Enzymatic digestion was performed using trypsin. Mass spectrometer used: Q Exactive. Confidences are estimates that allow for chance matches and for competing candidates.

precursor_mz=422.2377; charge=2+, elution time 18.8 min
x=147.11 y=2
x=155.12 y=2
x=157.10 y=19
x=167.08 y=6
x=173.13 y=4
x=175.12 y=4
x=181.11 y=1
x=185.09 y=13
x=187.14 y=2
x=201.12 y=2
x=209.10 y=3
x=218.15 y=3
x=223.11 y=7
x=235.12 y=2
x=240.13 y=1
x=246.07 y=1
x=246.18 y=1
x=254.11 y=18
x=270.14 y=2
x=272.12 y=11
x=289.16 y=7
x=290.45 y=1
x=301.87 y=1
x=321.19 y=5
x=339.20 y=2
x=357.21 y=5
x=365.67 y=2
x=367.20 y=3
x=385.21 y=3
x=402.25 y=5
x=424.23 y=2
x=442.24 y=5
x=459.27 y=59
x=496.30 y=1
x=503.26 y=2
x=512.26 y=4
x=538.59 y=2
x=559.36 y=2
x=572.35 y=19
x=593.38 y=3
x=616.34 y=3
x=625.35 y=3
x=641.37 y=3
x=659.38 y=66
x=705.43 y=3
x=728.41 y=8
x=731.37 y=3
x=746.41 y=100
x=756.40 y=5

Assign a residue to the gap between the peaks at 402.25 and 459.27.
A residue mass of 57.02, that of glycine (G), matches the observed gap of 57.02.

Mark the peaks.
175.12 → y1
289.16 → y3
402.25 → y4
459.27 → y5
572.35 → y6
659.38 → y7
746.41 → y8
185.09 → b2
272.12 → b3
442.24 → y5-NH3
641.37 → y7-H2O
321.19 → y7-H2O++
728.41 → y8-H2O
167.08 → b2-H2O
254.11 → b3-H2O
367.20 → b4-H2O
157.10 → a2
173.13 → internal SI-CO
201.12 → internal SI

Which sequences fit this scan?
1. PSSIGLGGR, probability 99%

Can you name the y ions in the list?
y1, y3, y4, y5, y6, y7 and y8.

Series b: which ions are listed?
b2 and b3.

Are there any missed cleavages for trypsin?
No, none.